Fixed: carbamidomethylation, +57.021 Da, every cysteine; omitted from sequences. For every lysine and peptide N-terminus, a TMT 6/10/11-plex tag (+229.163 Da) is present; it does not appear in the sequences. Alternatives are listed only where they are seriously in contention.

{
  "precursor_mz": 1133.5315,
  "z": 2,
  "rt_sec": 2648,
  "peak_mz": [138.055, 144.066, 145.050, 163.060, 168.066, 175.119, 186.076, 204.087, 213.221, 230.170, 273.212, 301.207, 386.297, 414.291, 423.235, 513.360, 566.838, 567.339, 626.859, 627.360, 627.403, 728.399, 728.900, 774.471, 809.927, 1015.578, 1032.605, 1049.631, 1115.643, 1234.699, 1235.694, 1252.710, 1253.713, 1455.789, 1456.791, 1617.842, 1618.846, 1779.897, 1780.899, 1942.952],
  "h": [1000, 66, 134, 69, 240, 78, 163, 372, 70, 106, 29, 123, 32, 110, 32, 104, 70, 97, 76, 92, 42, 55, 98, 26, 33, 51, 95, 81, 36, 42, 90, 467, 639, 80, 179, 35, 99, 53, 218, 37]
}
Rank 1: ALVN[Glycan:HexNAc2Hex5]FTR 90%
Chemical formula: C91[13C]4H157N14[15N]O47 | Bond coverage: 6 of 6 | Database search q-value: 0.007 | From protein: Basement membrane-specific heparan sulfate proteoglycan core protein (Hspg2, Q05793) | Residues the ladder does not order: none
Peak assignments: ox HexNAc fragment 138.055, ox HexNAc fragment 144.066, ox HexNAc-2H2O 168.066, y(1) 175.119, ox HexNAc-H2O 186.076, ox HexNAc 204.087, intact tag 230.170, a(1) 273.212, b(1) 301.207, a(2) 386.297, b(2) 414.291, y(3) 423.235, b(3) 513.360, Y1(2+) 626.859, Y1(2+) iso1 627.360, b(4) 627.403, Y2(2+) 728.399, b(5) 774.471, Y0 1049.631, Y1 1252.710, Y1 iso1 1253.713, Y2 1455.789, Y3 1617.842, Y4 1779.897

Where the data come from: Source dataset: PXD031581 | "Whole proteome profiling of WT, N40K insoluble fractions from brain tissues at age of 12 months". Source organism: Mus musculus. The sample: run type: fraction series; material: hippocampus; time: 12 months of age; extract: RIPA-insoluble fraction (8 M urea, 2% SDS); tmt mix: wild type and N40K transgenic; fraction: 15. Digestion enzyme: trypsin. Mass spectrometer Q Exactive HF, fragmentation HCD.